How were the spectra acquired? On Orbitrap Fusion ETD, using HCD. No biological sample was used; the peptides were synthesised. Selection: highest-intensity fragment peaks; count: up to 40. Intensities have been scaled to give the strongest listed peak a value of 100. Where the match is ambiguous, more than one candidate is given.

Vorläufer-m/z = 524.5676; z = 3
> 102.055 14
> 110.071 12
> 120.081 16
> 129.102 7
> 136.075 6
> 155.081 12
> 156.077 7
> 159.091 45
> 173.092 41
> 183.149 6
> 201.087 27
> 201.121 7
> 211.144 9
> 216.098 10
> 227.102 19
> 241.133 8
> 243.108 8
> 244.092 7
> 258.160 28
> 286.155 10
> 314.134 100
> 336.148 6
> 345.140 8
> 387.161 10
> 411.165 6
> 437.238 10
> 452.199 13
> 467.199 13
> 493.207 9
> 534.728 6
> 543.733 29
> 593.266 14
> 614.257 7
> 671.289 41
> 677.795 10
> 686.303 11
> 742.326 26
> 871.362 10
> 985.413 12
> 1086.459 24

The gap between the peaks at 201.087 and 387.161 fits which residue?
Difference 186.074, in line with tryptophan (W) (residue mass 186.079).

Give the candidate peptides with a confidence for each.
{"AEWVTNEAGFSHSH": "high, 99%"}

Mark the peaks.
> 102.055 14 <imm E>
> 110.071 12 <imm H>
> 120.081 16 <imm F>
> 129.102 7 <?>
> 136.075 6 <?>
> 155.081 12 <?>
> 156.077 7 <y1>
> 159.091 45 <imm W>
> 173.092 41 <a2>
> 183.149 6 <?>
> 201.087 27 <b2>
> 201.121 7 <internal VT>
> 211.144 9 <?>
> 216.098 10 <internal TN>
> 227.102 19 <?>
> 241.133 8 <?>
> 243.108 8 <y2>
> 244.092 7 <internal NE>
> 258.160 28 <internal WV-CO>
> 286.155 10 <internal WV>
> 314.134 100 <?>
> 336.148 6 <y6(2+)>
> 345.140 8 <internal TNE>
> 387.161 10 <b3>
> 411.165 6 <?>
> 437.238 10 <?>
> 452.199 13 <?>
> 467.199 13 <y4>
> 493.207 9 <y9(2+)>
> 534.728 6 <y10-H2O(2+)>
> 543.733 29 <y10(2+)>
> 593.266 14 <y11(2+)>
> 614.257 7 <?>
> 671.289 41 <y6>
> 677.795 10 <y12-NH3(2+)>
> 686.303 11 <y12(2+)>
> 742.326 26 <y7>
> 871.362 10 <y8>
> 985.413 12 <y9>
> 1086.459 24 <y10>

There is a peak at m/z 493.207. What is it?
At m/z 493.207: y9(2+), corresponding to the last 9 residues (NEAGFSHSH), charge 2+.

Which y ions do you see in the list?
y1, y2, y4, y6, y7, y8, y9, y10, y11 and y12.

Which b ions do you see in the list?
b2 and b3.

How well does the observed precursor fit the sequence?
The theoretical m/z is 524.5673, which gives an error of +0.6 ppm.